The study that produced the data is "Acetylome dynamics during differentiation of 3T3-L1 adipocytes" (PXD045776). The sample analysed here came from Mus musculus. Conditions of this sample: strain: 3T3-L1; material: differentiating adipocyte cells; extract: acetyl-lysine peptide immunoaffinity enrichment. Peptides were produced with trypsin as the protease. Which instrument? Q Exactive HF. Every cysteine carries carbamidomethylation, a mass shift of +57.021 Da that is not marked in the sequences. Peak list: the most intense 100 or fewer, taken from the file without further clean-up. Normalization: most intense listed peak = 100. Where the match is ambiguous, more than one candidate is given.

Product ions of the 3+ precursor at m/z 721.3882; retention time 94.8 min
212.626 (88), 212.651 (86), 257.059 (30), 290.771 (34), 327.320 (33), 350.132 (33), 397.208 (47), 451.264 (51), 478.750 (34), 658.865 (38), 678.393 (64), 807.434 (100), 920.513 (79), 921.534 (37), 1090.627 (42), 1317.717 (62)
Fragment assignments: 807.434 y6, 920.513 y7, 678.393 y5, 451.264 y3, 397.208 int PEK[+42.0106], 1090.627 y8, 658.865 y10^2+, 350.132 int GEY
Candidates:
* LAQGEYIAPEK[+42.0106]IENIYLR (90%)
Chemical formula: C99H156N24O30
Theoretical neutral mass: 2161.1419 Da
Precursor mass error: +0.4 ppm
Share of listed intensity explained: 53%
Backbone bonds with an ion: 6 of 17
Neutral mass: 2161.143 Da
Order taken from the database: L1-A8, P9-E10, N14-I15, Y16-R18